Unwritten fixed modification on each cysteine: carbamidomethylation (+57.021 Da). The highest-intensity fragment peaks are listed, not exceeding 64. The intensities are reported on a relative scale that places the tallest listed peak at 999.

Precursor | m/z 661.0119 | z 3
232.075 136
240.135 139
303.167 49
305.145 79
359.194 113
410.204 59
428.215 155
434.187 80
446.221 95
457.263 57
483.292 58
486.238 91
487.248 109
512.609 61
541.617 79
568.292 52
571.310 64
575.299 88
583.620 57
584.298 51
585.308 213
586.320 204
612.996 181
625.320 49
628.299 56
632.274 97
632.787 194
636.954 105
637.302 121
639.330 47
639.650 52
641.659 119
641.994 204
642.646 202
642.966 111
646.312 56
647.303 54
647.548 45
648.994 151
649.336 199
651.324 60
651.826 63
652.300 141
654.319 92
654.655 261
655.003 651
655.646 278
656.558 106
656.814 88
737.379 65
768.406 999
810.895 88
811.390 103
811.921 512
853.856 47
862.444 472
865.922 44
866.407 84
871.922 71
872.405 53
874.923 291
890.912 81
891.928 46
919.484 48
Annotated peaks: 768.41 [y15^2], 811.92 [y16^2], 862.44 [y17^2], 575.30 [y17^3], 613.00 [y18^3], 359.19 [b4], 446.22 [b5], 240.14 [b3-18], 428.22 [b5-18], 655.00 [prec-18^3]
Assignment: GSLTSPAAAVSNHGERSLAR
Confidence: 60%
Measured neutral mass: 1980.014 Da

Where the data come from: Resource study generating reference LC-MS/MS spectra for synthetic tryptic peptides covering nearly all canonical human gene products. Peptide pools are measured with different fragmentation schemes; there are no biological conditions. Experimental condition: run type: standard. Spectra were acquired by HCD fragmentation. No biological sample was used; the peptides were synthesised.